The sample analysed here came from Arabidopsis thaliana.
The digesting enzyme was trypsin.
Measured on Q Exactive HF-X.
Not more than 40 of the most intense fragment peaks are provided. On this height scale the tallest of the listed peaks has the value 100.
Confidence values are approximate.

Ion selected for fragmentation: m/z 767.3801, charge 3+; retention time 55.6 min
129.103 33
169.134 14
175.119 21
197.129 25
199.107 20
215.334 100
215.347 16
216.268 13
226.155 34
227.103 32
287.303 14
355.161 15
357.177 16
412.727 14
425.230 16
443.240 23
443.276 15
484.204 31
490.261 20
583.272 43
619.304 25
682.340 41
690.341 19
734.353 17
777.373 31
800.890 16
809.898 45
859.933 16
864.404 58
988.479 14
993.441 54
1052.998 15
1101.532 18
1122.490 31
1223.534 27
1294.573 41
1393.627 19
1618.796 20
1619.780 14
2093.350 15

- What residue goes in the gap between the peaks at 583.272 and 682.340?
  The spacing comes out at 99.068. That corresponds to valine (V), residue mass 99.068.

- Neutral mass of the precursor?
  2299.118 Da, from (m/z − 1.00728) × 3.

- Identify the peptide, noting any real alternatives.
  VPEQEVPKVATEESSAEVTDR
Confidence: almost certain

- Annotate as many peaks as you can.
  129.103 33 ?
169.134 14 a2
175.119 21 y1
197.129 25 b2
199.107 20 internal PE-CO
215.334 100 ?
215.347 16 ?
216.268 13 ?
226.155 34 internal PK
227.103 32 internal PE
287.303 14 ?
355.161 15 internal PEQ
357.177 16 internal QEV
412.727 14 ?
425.230 16 ?
443.240 23 ?
443.276 15 ?
484.204 31 internal PEQE
490.261 20 y4
583.272 43 b5
619.304 25 y5
682.340 41 b6
690.341 19 y6
734.353 17 y20+++
777.373 31 y7
800.890 16 y15-H2O++
809.898 45 y15++
859.933 16 ?
864.404 58 y8
988.479 14 ?
993.441 54 y9
1052.998 15 ?
1101.532 18 ?
1122.490 31 y10
1223.534 27 y11
1294.573 41 y12
1393.627 19 ?
1618.796 20 y15
1619.780 14 ?
2093.350 15 ?